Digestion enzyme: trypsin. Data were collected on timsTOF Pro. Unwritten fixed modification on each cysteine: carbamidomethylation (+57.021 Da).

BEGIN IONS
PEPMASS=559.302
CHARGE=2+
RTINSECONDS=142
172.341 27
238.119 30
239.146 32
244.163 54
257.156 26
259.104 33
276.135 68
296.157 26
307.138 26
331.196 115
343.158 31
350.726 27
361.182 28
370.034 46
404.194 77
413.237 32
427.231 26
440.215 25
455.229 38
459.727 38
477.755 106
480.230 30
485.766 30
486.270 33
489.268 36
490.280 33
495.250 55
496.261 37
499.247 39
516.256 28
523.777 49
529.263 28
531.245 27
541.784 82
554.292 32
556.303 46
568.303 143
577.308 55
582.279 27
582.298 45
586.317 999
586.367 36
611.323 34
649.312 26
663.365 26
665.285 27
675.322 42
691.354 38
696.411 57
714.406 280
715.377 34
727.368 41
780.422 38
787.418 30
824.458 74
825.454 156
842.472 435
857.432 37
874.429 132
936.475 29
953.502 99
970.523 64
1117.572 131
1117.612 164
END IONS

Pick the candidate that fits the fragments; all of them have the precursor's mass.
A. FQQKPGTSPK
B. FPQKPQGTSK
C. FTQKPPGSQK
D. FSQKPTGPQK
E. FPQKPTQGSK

The answer is A. Matched b and y ions by option: 12 for A, 2 for B, 2 for C, 2 for D and 2 for E.

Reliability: 99%
Peak assignments: 244.163 = y2; 331.196 = y3; 489.268 = y5; 586.317 = y6; 714.406 = y7; 842.472 = y8; 970.523 = y9; 485.766 = y9²⁺; 276.135 = b2; 404.194 = b3; 787.418 = b7; 874.429 = b8; 568.303 = y6-H2O; 696.411 = y7-H2O; 824.458 = y8-H2O; 825.454 = y8-NH3; 259.104 = b2-NH3; 611.323 = b5-H2O; 953.502 = b9-H2O; 343.158 = internal PGTS; 440.215 = internal PGTSP; 486.270 = y9²⁺ M+1